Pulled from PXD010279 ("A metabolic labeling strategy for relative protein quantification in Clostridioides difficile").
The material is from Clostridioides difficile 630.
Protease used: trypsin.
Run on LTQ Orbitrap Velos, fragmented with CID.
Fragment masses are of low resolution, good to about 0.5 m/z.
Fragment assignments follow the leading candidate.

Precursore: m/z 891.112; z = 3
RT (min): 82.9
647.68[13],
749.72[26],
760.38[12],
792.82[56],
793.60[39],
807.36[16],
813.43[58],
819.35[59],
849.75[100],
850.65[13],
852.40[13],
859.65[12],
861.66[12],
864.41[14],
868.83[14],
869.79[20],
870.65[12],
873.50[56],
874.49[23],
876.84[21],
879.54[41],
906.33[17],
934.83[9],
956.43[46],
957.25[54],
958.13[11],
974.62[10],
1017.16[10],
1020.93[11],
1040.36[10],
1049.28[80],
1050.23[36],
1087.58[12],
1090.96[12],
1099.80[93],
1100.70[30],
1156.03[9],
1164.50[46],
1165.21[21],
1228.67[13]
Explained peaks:
749.72 → y13 2+
792.82 → y14 2+ +S
849.75 → y15 2+ +I
906.33 → y16 2+ +I
1049.28 → y19 2+ +GQT
1099.80 → y20 2+ +T
1164.50 → y21 2+ +E
819.35 → y22 3+ +Q
760.38 → b7
974.62 → b9 +TI
1087.58 → b10 +I
956.43 → y17 2+ or b9-H2O
Putative IDs:
1) TDQETGQTIISGM[+15.9949]GELHLEIIVDR	probable
Mods: oxidation on M13; Calculated mass: 2670.3171 Da; Intensity explained: 48%; Observed mass: 2670.314 Da